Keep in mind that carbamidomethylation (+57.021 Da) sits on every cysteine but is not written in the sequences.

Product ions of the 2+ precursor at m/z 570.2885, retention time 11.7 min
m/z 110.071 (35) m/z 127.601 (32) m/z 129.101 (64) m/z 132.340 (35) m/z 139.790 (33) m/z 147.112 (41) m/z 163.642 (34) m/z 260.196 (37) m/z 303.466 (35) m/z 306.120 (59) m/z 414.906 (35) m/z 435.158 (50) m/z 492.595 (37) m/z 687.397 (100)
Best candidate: EGHEPSDKLK, 0.90
PTMs: none
Formula: C48H78N14O18
Monoisotopic mass: 1138.5619 Da
Intensity explained: 61%
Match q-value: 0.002
Neutral mass: 1138.562 Da
Order taken from the database: E1-E4, P5-K8
Interpreted peaks:
m/z 110.071 (35)(Imm-H) m/z 127.601 (32)(none) m/z 129.101 (64)(y1-H2O) m/z 132.340 (35)(none) m/z 139.790 (33)(none) m/z 147.112 (41)(y1) m/z 163.642 (34)(none) m/z 260.196 (37)(y2) m/z 303.466 (35)(none) m/z 306.120 (59)(b3-H2O) m/z 414.906 (35)(none) m/z 435.158 (50)(b4-H2O) m/z 492.595 (37)(none) m/z 687.397 (100)(y6)

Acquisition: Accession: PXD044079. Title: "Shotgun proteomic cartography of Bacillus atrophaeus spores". This sample is of Bacillus atrophaeus ATCC 9372 origin. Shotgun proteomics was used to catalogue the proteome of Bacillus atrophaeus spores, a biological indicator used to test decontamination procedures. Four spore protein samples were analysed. Experimental condition: strain: ATCC 9372; material: spores; extract: SDS-PAGE single band, trypsin digest. Enzyme used for proteolysis: trypsin. Instrument of acquisition: Q Exactive HF.